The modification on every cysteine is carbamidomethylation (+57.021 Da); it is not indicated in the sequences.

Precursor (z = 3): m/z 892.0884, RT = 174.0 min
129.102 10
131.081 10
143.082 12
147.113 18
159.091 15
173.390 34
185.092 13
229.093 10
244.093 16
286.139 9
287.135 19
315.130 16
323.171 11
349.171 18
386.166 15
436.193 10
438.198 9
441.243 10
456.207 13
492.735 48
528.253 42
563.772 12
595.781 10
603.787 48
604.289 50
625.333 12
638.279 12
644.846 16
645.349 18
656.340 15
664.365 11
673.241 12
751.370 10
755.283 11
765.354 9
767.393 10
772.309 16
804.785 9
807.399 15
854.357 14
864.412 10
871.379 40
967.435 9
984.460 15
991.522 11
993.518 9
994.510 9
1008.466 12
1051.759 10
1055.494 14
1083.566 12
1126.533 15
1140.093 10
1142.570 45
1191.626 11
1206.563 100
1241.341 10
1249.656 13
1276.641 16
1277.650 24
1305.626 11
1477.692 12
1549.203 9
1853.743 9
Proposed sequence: NNDEAEVVLAAAGDVPTQEIM(+15.99)AASDK
P(correct): 0.99
Calculated monoisotopic mass: 2673.2440 Da; Error: -0.2 ppm; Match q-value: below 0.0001; Order not shown by the fragments: D3-E6, G13-D14, P16-T17, Q18-E19, M21-A23, S24-D25
Peak annotations:
129.102 → y1-H2O
147.113 → y1
229.093 → b2
244.093 → int(AGD)
315.130 → int(AAGD)
349.171 → y3
456.207 → int(PTQE)
603.787 → y11++
604.289 → y11++ isotope
638.279 → y6
673.241 → b6
751.370 → y7
755.283 → b7-NH3
772.309 → b7
854.357 → b8-NH3
871.379 → b8
967.435 → b9-NH3
984.460 → b9
1008.466 → y9
1055.494 → b10
1126.533 → b11
1142.570 → y11-CH4SO
1206.563 → y11
1305.626 → y12
1477.692 → y14

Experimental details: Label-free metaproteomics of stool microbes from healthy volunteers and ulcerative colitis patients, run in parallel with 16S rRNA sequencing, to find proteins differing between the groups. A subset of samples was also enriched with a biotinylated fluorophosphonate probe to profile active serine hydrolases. The sample: organism: human gut microbiota; material: fecal microbes (stool). The proteins had been digested by trypsin. MS/MS on Orbitrap Fusion, fragmentation by HCD.